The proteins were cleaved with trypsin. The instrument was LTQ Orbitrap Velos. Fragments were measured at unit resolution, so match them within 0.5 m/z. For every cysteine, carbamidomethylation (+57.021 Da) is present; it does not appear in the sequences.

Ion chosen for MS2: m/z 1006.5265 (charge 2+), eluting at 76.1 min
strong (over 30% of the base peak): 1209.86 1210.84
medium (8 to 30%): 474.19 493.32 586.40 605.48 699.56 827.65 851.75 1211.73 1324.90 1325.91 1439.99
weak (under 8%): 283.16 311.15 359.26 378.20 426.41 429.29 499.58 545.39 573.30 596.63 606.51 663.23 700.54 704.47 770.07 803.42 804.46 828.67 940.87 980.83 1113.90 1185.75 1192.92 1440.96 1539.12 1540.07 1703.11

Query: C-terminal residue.
Arginine (R)

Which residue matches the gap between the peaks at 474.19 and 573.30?
The distance between the peaks is 99.11, which fits the residue mass of valine (V), 99.07.

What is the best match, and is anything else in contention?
{"FYYVDDPDGLKINIIAR": 0.99}

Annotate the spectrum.
y11 at 1209.86; y11+i at 1210.84; y7 at 827.65; y12 at 1324.90; y15(2+) at 851.75; y6 at 699.56; y13 at 1439.99; y11(2+) at 605.48; b3 at 474.19; y5 at 586.40; y12+i at 1325.91; b6 at 803.42; y13+i at 1440.96; y12(2+) at 663.23; b2 at 311.15; y7+i at 828.67; y6+i at 700.54; y9-NH3 at 980.83; y11-NH3 at 1192.92; a4 at 545.39; a2 at 283.16; b10 at 1185.75; y3 at 359.26; y14(2+) at 770.07; b6+i at 804.46; y11-H2O(2+) at 596.63; b4 at 573.30; y8 at 940.87; y9(2+) at 499.58